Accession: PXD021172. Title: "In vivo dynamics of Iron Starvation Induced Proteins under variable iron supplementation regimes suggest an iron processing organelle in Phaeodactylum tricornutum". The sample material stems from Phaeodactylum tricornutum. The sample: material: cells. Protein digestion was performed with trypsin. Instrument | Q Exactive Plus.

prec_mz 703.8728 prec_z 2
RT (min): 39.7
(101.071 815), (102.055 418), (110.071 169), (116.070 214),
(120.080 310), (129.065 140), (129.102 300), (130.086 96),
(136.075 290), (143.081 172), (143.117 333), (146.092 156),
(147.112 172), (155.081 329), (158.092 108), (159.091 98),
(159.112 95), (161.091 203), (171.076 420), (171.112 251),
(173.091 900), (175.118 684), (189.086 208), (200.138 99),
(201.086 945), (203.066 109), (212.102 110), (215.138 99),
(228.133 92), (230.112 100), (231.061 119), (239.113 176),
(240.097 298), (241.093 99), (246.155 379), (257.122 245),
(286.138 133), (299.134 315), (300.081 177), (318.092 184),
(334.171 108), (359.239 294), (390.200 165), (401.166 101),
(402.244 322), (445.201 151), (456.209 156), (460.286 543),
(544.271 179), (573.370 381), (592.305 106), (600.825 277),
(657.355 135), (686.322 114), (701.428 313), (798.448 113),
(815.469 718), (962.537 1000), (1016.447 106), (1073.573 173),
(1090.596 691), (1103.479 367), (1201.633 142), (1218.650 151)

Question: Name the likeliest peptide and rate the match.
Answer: STQQFNQLTLAR - near certain

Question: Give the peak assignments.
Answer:
ion	m/z
y1	175.118
y2	246.155
y3	359.239
y4	460.286
y5	573.370
y6	701.428
y7	815.469
y8	962.537
y9	1090.596
y10	1218.650
b2	189.086
b4	445.201
y1-NH3	158.092
y7-NH3	798.448
y9-NH3	1073.573
y10-NH3	1201.633
y10-H2O²⁺	600.825
b2-H2O	171.076
b3-H2O	299.134
a2	161.091
internal TQ-H2O	212.102
internal LT	215.138
internal TQ	230.112
internal QQ	257.122
Imm-Q	101.071
Imm-F	120.080

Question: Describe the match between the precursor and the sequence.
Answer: Computed m/z 703.8730, giving -0.2 ppm error.

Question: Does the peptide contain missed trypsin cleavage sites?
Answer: Missed cleavages: none.

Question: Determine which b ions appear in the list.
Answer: b2 and b4.

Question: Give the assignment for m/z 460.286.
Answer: Identity of m/z 460.286: y4 - the last 4 residues (TLAR), charge 1+.